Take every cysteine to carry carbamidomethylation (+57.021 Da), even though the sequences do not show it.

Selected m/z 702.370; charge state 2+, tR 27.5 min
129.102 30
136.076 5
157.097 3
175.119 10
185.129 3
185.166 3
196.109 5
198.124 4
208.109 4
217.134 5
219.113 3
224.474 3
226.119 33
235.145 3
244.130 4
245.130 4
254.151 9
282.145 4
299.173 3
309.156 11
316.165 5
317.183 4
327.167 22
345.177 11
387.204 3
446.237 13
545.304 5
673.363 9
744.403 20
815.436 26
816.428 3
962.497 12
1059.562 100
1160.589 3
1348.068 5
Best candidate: [+27.9949]-KSTPFAAQVAAER, 0.55; else KS[+27.9949]TPFAAQVAAER, 0.30
These differ only in where the modification sits.
Observed mass: 1402.725 Da
Fragment annotation under the best match: 175.119 y1, 446.237 y4, 545.304 y5, 673.363 y6, 744.403 y7, 815.436 y8, 962.497 y9, 1059.562 y10, 157.097 b1, 244.130 b2, 345.177 b3, 226.119 b2-18, 327.167 b3-18, 129.102 a1, 317.183 a3, 217.134 int(PF-28), 219.113 int(FA), 245.130 int(PF), 299.173 int(AQV), 316.165 int(PFA), 387.204 int(PFAA)

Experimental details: Cleavage enzyme: trypsin. Method used for fragmentation: HCD.